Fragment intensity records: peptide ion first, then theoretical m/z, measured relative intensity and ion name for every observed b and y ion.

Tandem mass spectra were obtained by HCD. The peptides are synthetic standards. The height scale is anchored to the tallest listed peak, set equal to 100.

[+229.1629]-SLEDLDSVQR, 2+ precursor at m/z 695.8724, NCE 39
<peaks>
(175.119,85%) <y1>
(303.178,11%) <y2>
(317.202,41%) <b1>
(402.246,4%) <y3>
(430.286,15%) <b2>
(489.278,100%) <y4>
(559.329,16%) <b3>
(604.305,4%) <y5>
(674.356,48%) <b4>
(717.389,26%) <y6>
(787.440,7%) <b5>
(832.416,6%) <y7>
(902.467,28%) <b6>
(989.499,12%) <b7>
(1074.543,4%) <y9>
(1088.567,2%) <b8>
(1216.626,4%) <b9>
</peaks>

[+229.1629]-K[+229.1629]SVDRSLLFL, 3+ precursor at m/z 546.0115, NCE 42
<peaks>
(132.102,32%) <y1>
(279.170,63%) <y2>
(294.218,12%) <b1++>
(337.734,12%) <b2++>
(387.268,20%) <b3++>
(444.781,100%) <b4++>
(522.832,27%) <b5++>
(566.348,22%) <b6++>
(592.370,5%) <y5>
(622.890,46%) <b7++>
(679.432,37%) <b8++>
(748.472,37%) <y6>
(752.966,5%) <b9++>
(863.499,5%) <y7>
(888.555,10%) <b4>
(962.567,5%) <y8>
(1049.599,15%) <y9>
</peaks>

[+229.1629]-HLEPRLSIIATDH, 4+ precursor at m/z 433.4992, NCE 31
<peaks>
(156.077,100%) <y1>
(184.118,3%) <b1++>
(222.098,1%) <y4++>
(240.660,3%) <b2++>
(271.104,17%) <y2>
(305.182,9%) <b3++>
(354.880,9%) <b7+++>
(367.229,25%) <b1>
(372.151,14%) <y3>
(431.758,2%) <b5++>
(443.188,42%) <y4>
(480.313,17%) <b2>
(488.301,2%) <b6++>
(531.817,60%) <b7++>
(556.273,8%) <y5>
(561.817,17%) <y10++>
(588.359,48%) <b8++>
(609.356,15%) <b3>
(644.901,7%) <b9++>
(680.419,5%) <b10++>
</peaks>

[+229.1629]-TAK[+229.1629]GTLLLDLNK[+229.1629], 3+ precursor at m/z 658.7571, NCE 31
<peaks>
(331.218,7%) <b1>
(376.276,13%) <y1>
(380.260,5%) <b3++>
(408.771,4%) <b4++>
(459.295,16%) <b5++>
(490.319,21%) <y2>
(515.837,39%) <b6++>
(572.379,67%) <b7++>
(603.403,38%) <y3>
(628.921,39%) <b8++>
(686.434,100%) <b9++>
(718.430,37%) <y4>
(742.976,18%) <b10++>
(799.998,12%) <b11++>
(822.527,12%) <y11++>
(831.514,32%) <y5>
(944.598,9%) <y6>
(1057.682,7%) <y7>
(1215.751,5%) <y9>
</peaks>

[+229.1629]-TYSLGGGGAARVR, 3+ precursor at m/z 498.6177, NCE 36
<peaks>
(175.119,55%) <y1>
(215.648,2%) <y3++>
(251.166,5%) <y4++>
(274.187,12%) <y2>
(286.685,5%) <y5++>
(315.196,9%) <y6++>
(331.218,17%) <b1>
(343.706,13%) <y7++>
(372.217,19%) <y8++>
(400.728,31%) <y9++>
(430.288,3%) <y3>
(457.270,12%) <y10++>
(494.281,33%) <b2>
(500.786,21%) <y11++>
(572.363,3%) <y5>
(581.313,100%) <b3>
(582.318,54%) <y12++>
(610.833,37%) <b11++>
(629.384,4%) <y6>
(660.367,14%) <b12++>
(686.406,4%) <y7>
(694.397,15%) <b4>
(743.427,7%) <y8>
(751.419,11%) <b5>
(800.449,17%) <y9>
(808.440,4%) <b6>
(865.462,3%) <b7>
(913.533,2%) <y10>
(922.483,5%) <b8>
(993.520,1%) <b9>
(1000.565,3%) <y11>
(1064.557,1%) <b10>
</peaks>

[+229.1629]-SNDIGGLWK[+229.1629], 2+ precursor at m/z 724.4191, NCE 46
<peaks>
(317.202,18%) <b1>
(376.276,27%) <y1>
(431.245,15%) <b2>
(546.272,100%) <b3>
(562.355,16%) <y2>
(659.356,8%) <b4>
(675.439,3%) <y3>
(716.378,14%) <b5>
(732.461,3%) <y4>
(773.399,21%) <b6>
(789.482,6%) <y5>
(886.483,3%) <b7>
(902.566,2%) <y6>
</peaks>

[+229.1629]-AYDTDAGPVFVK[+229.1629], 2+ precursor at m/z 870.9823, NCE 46
<peaks>
(301.207,91%) <b1>
(376.276,58%) <y1>
(464.271,30%) <b2>
(475.344,23%) <y2>
(579.298,87%) <b3>
(622.413,19%) <y3>
(680.345,13%) <b4>
(721.481,2%) <y4>
(795.372,100%) <b5>
(818.534,4%) <y5>
(866.409,21%) <b6>
(875.555,3%) <y6>
(923.431,34%) <b7>
(946.592,2%) <y7>
(1020.484,5%) <b8>
(1119.552,2%) <b9>
</peaks>

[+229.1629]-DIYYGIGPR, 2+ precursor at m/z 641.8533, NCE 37
<peaks>
(175.119,26%) <y1>
(272.172,11%) <y2>
(329.193,14%) <y3>
(345.197,86%) <b1>
(442.277,6%) <y4>
(458.281,46%) <b2>
(499.299,16%) <y5>
(621.345,63%) <b3>
(662.362,18%) <y6>
(784.408,29%) <b4>
(825.425,30%) <y7>
(841.429,100%) <b5>
(938.509,73%) <y8>
(954.513,22%) <b6>
(1011.535,20%) <b7>
</peaks>

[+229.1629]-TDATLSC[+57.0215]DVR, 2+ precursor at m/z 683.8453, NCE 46
<peaks>
(175.119,52%) <y1>
(274.187,100%) <y2>
(331.218,7%) <b1>
(389.214,2%) <y3>
(446.245,36%) <b2>
(517.282,18%) <b3>
(549.245,1%) <y4>
(618.330,26%) <b4>
(636.277,2%) <y5>
(731.414,7%) <b5>
(749.361,2%) <y6>
(818.446,3%) <b6>
(921.446,7%) <y8>
(1036.473,1%) <y9>
(1093.503,2%) <b8>
</peaks>

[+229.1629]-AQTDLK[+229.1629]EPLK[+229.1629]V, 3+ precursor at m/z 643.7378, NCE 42
<peaks>
(118.086,1%) <y1>
(301.207,61%) <b1>
(429.266,38%) <b2>
(475.344,40%) <y2>
(530.314,12%) <b3>
(558.345,26%) <b6++>
(588.428,12%) <y3>
(622.866,41%) <b7++>
(642.936,51%) <y7++>
(645.341,100%) <b4>
(671.393,9%) <b8++>
(685.481,99%) <y4>
(700.450,5%) <y8++>
(727.935,14%) <b9++>
(750.974,5%) <y9++>
(758.425,17%) <b5>
(814.524,23%) <y5>
(815.003,10%) <y10++>
(1115.682,4%) <b6>
(1171.781,2%) <y6>
(1244.725,6%) <b7>
(1284.865,1%) <y7>
(1454.862,2%) <b9>
</peaks>